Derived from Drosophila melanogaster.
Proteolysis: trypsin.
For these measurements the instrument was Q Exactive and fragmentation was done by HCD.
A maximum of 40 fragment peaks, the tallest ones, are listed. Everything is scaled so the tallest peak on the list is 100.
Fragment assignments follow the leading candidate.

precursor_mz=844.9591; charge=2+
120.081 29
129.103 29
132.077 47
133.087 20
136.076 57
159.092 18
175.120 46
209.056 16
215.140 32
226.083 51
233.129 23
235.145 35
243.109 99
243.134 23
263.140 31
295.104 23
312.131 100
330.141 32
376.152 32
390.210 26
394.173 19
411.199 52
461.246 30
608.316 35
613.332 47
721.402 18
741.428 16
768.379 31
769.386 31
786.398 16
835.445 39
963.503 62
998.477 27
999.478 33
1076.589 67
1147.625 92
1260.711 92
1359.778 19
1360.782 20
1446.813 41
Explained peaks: y(1) = 175.120, y(3) = 390.210, y(4) = 461.246, y(5) = 608.316, y(6) = 721.402, y(7) = 835.445, y(8) = 963.503, y(9) = 1076.589, y(10) = 1147.625, y(11) = 1260.711, y(12) = 1359.778, y(13) = 1446.813, b(2) = 243.109, b(3) = 330.141, b(6) = 613.332, b(2)-NH3 = 226.083, b(3)-H2O = 312.131, b(4)-H2O = 411.199, immonium F = 120.081, y(12) isotope = 1360.782
First choice: NQSVLALQNLFASQR [almost certain]
Molecular formula: C73H121N23O23; Calculated mass: 1687.9006 Da; Precursor mass error: +1.8 ppm; Backbone bonds with an ion: 12 of 14; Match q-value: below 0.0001; Protein match: LD20667p (Zir, Q9VPI9); Protein's organism: Drosophila melanogaster; Precursor neutral mass: 1687.904 Da